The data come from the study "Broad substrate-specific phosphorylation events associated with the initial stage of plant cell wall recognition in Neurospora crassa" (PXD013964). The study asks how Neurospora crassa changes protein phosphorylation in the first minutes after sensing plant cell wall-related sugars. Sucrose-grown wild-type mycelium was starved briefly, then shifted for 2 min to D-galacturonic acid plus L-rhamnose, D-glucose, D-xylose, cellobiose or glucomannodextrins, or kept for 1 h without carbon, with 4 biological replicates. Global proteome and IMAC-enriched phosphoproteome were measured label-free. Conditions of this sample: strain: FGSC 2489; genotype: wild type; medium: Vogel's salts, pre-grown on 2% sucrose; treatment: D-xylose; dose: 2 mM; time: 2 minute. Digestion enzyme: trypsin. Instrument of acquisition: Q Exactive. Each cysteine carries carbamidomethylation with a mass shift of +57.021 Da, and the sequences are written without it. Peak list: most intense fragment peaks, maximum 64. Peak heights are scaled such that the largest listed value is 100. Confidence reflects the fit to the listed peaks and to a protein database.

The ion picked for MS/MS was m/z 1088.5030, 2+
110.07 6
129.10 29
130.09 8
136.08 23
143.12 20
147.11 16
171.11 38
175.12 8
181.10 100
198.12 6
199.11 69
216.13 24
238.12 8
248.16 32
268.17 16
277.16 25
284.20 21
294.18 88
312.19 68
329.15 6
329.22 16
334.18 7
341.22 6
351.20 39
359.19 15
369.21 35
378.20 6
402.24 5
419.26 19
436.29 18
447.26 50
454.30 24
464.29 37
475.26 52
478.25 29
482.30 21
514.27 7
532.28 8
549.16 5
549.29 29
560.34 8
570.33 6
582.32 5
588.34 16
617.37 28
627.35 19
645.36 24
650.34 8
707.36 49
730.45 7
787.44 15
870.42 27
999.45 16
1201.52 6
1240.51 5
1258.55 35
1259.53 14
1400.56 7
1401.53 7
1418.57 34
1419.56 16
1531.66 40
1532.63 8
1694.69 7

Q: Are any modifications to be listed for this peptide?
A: No, there is none to report.

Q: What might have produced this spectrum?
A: GLPTLYICGSDEYGTATETK (0.99)

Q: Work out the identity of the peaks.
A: 181.10 = internal PT-H2O, 294.18 = internal LPT-H2O, 199.11 = internal PT, 312.19 = internal LPT, 475.26 = internal PTLY, 707.36 = y7, 1531.66 = y14, 351.20 = b4-H2O, 171.11 = b2, 464.29 = b5-H2O, 369.21 = b4, 1258.55 = y12, 1418.57 = y13, 248.16 = y2, 129.10 = y1-H2O, 478.25 = y4, 549.29 = y5, 870.42 = y8, 277.16 = internal LY, 454.30 = a5, 645.36 = b6, 136.08 = Imm-Y, 482.30 = b5, 143.12 = a2, 627.35 = b6-H2O, 588.34 = internal PTLYI, 147.11 = y1, 999.45 = y9, 268.17 = b3, 359.19 = y3-H2O, 650.34 = y6, 130.09 = y1-NH3, 1400.56 = y13-H2O, 1201.52 = y11, 341.22 = a4, 378.20 = internal TLY

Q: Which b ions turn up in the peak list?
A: b2, b3, b4, b5 and b6.